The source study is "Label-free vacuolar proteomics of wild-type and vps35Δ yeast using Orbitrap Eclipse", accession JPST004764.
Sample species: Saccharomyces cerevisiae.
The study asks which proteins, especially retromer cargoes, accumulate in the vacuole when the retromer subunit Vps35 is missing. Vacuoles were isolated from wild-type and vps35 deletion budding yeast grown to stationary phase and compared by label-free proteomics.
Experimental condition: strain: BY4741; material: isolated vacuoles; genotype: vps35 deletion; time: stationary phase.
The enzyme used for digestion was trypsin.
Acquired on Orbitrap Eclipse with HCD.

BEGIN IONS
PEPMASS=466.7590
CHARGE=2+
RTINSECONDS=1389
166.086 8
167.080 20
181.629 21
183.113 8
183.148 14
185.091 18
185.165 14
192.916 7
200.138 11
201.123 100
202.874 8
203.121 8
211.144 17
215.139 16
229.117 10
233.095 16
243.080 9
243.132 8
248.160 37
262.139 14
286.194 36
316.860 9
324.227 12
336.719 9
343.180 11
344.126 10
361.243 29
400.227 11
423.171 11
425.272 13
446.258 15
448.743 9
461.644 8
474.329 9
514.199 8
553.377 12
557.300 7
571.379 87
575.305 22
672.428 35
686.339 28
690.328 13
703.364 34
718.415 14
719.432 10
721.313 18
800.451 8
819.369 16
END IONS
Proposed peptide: EMTPIITK
Confidence in the match: 99%
Modifications: none
Calculated monoisotopic mass: 931.5049 Da
Bond coverage: 5 of 7
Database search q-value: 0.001
Protein match: Nitrogen permease regulator 2 (NPR2, P39923)
Position in protein: 501-508
Protein's organism: Saccharomyces cerevisiae
Neutral mass: 931.503 Da
Order not fixed by the main ion series: E1-M2, T7-K8
Explained peaks: 571.38 (y(5)), 248.16 (y(2)), 286.19 (y(5)++), 672.43 (y(6)), 361.24 (y(3)), 233.10 (a(2)), 324.23 (internal-PII), 553.38 (y(5)-H2O), 344.13 (b(3)-H2O), 474.33 (y(4)), 336.72 (y(6)++), 243.08 (b(2)-H2O)